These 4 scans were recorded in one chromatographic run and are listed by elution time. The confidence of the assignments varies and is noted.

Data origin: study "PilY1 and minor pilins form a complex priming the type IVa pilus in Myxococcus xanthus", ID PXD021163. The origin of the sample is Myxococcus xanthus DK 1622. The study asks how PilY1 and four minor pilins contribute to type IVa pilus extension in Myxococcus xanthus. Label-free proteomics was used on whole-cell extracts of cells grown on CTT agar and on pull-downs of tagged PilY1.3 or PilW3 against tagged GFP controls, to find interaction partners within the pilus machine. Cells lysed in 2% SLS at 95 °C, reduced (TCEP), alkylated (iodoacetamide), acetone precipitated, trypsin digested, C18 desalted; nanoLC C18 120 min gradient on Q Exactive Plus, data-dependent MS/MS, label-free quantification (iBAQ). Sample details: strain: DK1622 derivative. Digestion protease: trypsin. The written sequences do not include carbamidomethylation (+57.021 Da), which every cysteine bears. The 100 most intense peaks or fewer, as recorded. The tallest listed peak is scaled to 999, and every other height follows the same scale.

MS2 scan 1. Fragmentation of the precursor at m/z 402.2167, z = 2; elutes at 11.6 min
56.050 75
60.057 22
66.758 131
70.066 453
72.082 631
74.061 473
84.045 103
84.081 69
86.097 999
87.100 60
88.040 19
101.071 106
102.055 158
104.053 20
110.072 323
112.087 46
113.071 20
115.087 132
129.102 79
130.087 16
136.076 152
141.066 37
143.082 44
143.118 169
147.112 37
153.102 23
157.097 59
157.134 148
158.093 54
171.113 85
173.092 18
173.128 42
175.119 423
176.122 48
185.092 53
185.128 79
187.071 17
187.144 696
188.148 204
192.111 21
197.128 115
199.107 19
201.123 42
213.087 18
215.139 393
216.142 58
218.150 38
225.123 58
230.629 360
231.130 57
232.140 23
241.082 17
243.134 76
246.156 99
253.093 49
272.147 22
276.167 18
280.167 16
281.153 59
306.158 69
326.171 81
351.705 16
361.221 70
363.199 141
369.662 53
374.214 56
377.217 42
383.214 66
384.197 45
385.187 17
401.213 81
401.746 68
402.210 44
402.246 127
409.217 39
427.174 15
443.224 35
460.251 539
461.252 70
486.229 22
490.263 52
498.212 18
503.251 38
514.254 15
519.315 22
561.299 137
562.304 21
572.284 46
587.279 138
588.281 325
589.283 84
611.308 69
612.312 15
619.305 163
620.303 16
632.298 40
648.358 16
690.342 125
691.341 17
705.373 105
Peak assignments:
175.119 y1 +R
276.167 y2 +T
363.199 y3 +S
460.251 y4 +P
230.629 y4++
561.299 y5 +T
281.153 y5++
243.134 b2 +EL
158.093 y1-NH3
443.224 y4-NH3
272.147 y5-H2O++
225.123 b2-H2O
326.171 b3-H2O
611.308 b6-H2O
102.055 a1
215.139 a2
70.066 immonium P
74.061 immonium T
84.045 immonium E-H2O
86.097 immonium L/I
112.087 immonium R-NH3
87.100 immonium L/I iso1
176.122 y1 iso1
216.142 a2 iso1
231.130 y4++ iso1
461.252 y4 iso1
562.304 y5 iso1
612.312 b6-H2O iso1
Peptide candidates:
1. ELTPSTR	medium

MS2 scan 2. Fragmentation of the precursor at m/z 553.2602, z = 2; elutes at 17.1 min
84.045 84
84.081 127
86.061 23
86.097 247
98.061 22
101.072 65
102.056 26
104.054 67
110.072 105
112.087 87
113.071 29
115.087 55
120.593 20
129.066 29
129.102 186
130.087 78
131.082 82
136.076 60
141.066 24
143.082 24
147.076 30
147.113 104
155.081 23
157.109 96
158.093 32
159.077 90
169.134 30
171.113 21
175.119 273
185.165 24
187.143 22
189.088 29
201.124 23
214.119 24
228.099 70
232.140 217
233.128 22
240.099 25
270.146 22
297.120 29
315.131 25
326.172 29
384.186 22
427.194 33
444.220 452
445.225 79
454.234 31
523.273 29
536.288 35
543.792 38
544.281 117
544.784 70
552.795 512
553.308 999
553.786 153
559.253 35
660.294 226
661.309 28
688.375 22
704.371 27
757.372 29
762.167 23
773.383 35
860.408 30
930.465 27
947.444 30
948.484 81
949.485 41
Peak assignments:
175.119 y1 +R
232.140 y2 +G
444.220 y4 +PD
559.253 y5 +D
660.294 y6 +T
773.383 y7 +L
860.408 y8 +S
947.444 y9 +S
159.077 b2 +GT
157.109 y1-H2O
158.093 y1-NH3
427.194 y4-NH3
141.066 b2-H2O
228.099 b3-H2O
315.131 b4-H2O
131.082 a2
189.088 internal TS
201.124 internal SL
86.097 immonium L/I
112.087 immonium R-NH3
445.225 y4 iso1
Peptide candidates:
1. GTSSLTDPDGR	fairly high
Elemental formula: C43H72N14O20
Theoretical neutral mass: 1104.5047 Da

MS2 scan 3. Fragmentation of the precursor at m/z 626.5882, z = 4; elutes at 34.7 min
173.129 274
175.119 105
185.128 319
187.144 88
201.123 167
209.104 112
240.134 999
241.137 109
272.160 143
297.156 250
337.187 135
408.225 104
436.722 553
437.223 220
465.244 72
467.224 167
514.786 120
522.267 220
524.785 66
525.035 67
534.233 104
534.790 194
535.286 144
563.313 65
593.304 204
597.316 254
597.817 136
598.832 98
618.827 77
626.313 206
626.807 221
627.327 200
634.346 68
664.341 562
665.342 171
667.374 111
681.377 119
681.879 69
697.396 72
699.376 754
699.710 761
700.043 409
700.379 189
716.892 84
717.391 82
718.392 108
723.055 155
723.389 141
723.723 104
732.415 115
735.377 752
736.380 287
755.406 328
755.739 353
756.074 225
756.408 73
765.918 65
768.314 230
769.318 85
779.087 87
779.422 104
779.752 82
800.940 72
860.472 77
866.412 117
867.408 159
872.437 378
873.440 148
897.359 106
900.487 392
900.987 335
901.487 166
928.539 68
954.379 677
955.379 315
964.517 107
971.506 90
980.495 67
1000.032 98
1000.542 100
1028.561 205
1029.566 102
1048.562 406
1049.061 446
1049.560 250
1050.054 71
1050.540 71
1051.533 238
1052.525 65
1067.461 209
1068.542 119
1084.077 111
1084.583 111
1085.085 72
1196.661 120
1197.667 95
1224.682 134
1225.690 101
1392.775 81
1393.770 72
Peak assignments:
175.119 y1 +R
522.267 y4 +PSY
593.304 y5 +A
297.156 y5++
664.341 y6 +A
735.377 y7 +A
872.437 y8 +H
436.722 y8++
971.506 y9 +V
618.827 y12++ +PAP
900.487 y18++
964.517 y19++ +Q
1000.032 y20++ +A
1048.562 y21++ +P
699.376 y21+++
1084.077 y22++ +A
723.055 y22+++
755.406 y23+++ +P
779.087 y24+++ +A
240.134 b3 +PAA
337.187 b4 +P
408.225 b5 +A
1028.561 b11
514.786 b11++
563.313 b12++ +P
1196.661 b13 +A
598.832 b13++
634.346 b14++ +A
718.392 b16++ +PA
1050.540 y10-H2O
1051.533 y10-NH3
209.104 internal HA
465.244 internal PAPAQ
241.137 b3 iso1
437.223 y8++ iso1
665.342 y6 iso1
699.710 y21+++ iso1
700.043 y21+++ iso2
700.379 y21+++ iso3
723.389 y22+++ iso1
723.723 y22+++ iso2
736.380 y7 iso1
755.739 y23+++ iso1
756.074 y23+++ iso2
756.408 y23+++ iso3
779.422 y24+++ iso1
779.752 y24+++ iso2
873.440 y8 iso1
900.987 y18++ iso1
901.487 y18++ iso2
1000.542 y20++ iso1
1029.566 b11 iso1
1049.061 y21++ iso1
1049.560 y21++ iso2
1050.054 y21++ iso3
1084.583 y22++ iso1
1085.085 y22++ iso2
1197.667 b13 iso1
Peptide candidates:
1. PAAPAPAQPARPAAPAPVHAAAPSYR	fairly high
Elemental formula: C113H175N35O30
Theoretical neutral mass: 2502.3244 Da

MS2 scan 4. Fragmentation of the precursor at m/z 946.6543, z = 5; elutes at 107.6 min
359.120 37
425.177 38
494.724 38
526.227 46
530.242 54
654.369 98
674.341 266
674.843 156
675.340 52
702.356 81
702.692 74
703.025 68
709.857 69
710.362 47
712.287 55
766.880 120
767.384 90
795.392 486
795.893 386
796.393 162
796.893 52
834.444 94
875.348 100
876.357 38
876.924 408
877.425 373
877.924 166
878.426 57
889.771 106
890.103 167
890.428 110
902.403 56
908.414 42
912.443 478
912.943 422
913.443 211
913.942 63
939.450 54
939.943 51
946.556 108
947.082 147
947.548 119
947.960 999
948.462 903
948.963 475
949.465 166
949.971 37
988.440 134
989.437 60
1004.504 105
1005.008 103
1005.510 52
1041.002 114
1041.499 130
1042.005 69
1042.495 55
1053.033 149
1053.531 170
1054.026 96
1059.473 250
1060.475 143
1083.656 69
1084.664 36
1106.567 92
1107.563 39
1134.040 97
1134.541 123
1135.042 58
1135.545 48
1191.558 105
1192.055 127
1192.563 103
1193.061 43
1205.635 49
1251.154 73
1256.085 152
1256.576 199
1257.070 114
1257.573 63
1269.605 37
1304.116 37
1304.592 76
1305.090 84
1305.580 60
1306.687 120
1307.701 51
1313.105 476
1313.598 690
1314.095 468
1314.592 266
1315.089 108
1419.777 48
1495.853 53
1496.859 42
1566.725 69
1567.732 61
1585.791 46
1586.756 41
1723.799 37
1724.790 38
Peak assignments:
654.369 y5
674.341 y11++
709.857 y12++ +A
766.880 y13++ +N
795.392 y14++ +G
876.924 y15++ +Y
912.443 y16++ +A
1004.504 y18++ +IA
1053.033 y19++ +P
702.356 y19+++
425.177 b4
526.227 b5 +T
712.287 b7 +GE
875.348 b8 +Y
988.440 b9 +L
494.724 b9++
1059.473 b10 +A
530.242 b10++
1269.605 b12 +PL
1586.756 b14 +WM
1723.799 b15 +H
1041.002 b18++ +PFL
1134.040 b19++ +W
1191.558 b20++ +D
1256.085 b21++ +E
1313.105 b22++ +N
939.450 y17-NH3++
1304.592 b22-NH3++
359.120 internal DEN
674.843 y11++ iso1
675.340 y11++ iso2
702.692 y19+++ iso1
703.025 y19+++ iso2
710.362 y12++ iso1
767.384 y13++ iso1
795.893 y14++ iso1
796.393 y14++ iso2
796.893 y14++ iso3
876.357 b8 iso1
877.425 y15++ iso1
877.924 y15++ iso2
878.426 y15++ iso3
912.943 y16++ iso1
913.443 y16++ iso2
913.942 y16++ iso3
989.437 b9 iso1
1005.008 y18++ iso1
1005.510 y18++ iso2
1041.499 b18++ iso1
1042.005 b18++ iso2
1053.531 y19++ iso1
1054.026 y19++ iso2
1060.475 b10 iso1
1134.541 b19++ iso1
1135.042 b19++ iso2
1135.545 b19++ iso3
1192.055 b20++ iso1
1192.563 b20++ iso2
1193.061 b20++ iso3
1256.576 b21++ iso1
1257.070 b21++ iso2
1257.573 b21++ iso3
1305.090 b22-NH3++ iso1
1313.598 b22++ iso1
1314.095 b22++ iso2
1314.592 b22++ iso3
1724.790 b15 iso1
Peptide candidates:
1. DATHTGEYLAPLWMHPFLWDENPIAAYGNAPQPQQDRPEPR	fairly high
Elemental formula: C214H306N58O63S
Theoretical neutral mass: 4728.2244 Da